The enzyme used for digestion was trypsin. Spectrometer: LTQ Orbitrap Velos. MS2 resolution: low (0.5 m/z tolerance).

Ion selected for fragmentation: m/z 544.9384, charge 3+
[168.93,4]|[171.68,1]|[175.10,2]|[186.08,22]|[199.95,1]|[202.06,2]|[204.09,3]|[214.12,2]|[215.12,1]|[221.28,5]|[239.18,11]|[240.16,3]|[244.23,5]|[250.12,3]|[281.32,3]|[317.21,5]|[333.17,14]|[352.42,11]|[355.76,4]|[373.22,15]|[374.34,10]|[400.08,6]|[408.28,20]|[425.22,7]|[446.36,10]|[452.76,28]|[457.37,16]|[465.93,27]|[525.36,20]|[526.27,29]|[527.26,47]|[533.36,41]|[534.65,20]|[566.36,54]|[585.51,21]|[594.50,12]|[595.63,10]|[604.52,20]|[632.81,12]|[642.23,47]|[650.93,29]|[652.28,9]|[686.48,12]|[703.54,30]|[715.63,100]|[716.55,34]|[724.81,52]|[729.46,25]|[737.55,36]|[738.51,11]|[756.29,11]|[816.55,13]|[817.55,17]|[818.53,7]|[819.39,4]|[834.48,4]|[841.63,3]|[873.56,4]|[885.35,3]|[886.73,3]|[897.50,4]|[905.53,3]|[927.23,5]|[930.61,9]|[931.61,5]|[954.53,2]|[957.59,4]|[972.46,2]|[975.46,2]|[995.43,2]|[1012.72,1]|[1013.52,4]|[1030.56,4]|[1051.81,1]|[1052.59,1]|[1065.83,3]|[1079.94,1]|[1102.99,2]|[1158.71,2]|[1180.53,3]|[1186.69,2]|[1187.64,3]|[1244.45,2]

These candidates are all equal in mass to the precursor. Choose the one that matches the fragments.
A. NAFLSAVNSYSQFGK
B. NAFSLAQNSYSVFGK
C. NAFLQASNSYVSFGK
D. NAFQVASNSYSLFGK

Choice A (NAFLSAVNSYSQFGK). The counts of b and y ions that match are 19 for A, 7 for B, 8 for C and 5 for D.

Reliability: 0.99
Interpreted peaks:
186.08: b2
204.09: y2
333.17: b3
352.42: b7++
446.36: b4
452.76: b9++
465.93: y8++
525.36: b10-H2O++
533.36: b5
534.65: b10++
566.36: y5
585.51: y11-H2O++
594.50: y11++
604.52: b6
632.81: b12-H2O++
642.23: b12++
650.93: y12++
686.48: b7-NH3
703.54: b7
715.63: b13++
724.81: y13++
729.46: y6
816.55: y7
817.55: b8
818.53: b8 iso1
930.61: y8
931.61: y8 iso1
1187.64: y11